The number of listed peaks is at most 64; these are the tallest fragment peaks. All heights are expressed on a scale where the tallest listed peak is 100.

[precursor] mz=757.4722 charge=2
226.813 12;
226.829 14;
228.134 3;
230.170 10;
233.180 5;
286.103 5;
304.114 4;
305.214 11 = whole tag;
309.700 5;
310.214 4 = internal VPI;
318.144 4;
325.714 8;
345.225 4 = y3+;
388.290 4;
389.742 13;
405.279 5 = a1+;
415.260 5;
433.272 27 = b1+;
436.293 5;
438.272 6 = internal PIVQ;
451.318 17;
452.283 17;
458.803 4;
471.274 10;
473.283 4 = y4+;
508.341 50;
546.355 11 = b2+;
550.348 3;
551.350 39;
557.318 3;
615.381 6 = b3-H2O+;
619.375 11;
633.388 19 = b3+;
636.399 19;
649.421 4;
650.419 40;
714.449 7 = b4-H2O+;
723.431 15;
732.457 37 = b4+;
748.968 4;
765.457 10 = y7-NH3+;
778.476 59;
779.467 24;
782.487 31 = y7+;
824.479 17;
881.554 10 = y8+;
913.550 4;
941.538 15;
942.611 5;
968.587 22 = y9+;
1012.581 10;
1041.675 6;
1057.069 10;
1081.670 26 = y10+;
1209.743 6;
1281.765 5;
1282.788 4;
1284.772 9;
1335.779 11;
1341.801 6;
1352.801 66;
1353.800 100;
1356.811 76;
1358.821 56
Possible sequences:
- (+304.21)-QLSVPIVQLGR (confidence 99%)
Calculated mass: 1512.9313 Da
Mass error: -0.9 ppm
Source protein: histidine kinase (ntrY, Q6MIW0)
Organism: Bdellovibrio bacteriovorus
Precursor neutral mass: 1512.930 Da
Likely interfering peptide: (+304.21)-FVVQYATDSMTSQGK(+304.21), 3+, precursor 757.40. Ions: 451.318 = y1+; 508.341 = y2+; 551.350 = b2+; 636.399 = y3+; 650.419 = b3+; 723.431 = y4+; 778.476 = b4+; 824.479 = y5+; 941.538 = b5+; 1012.581 = b6+

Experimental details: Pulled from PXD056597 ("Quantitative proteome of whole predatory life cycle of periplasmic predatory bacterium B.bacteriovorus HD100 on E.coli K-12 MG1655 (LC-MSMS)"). The sample was prepared from Bdellovibrio bacteriovorus HD100. Sample details: strain: HD100 and K-12 MG1655; material: cell pellet; genotype: wild type; medium: Ca/HEPES buffer. The proteins were cleaved with trypsin. Instrument for these spectra: Orbitrap Fusion Lumos.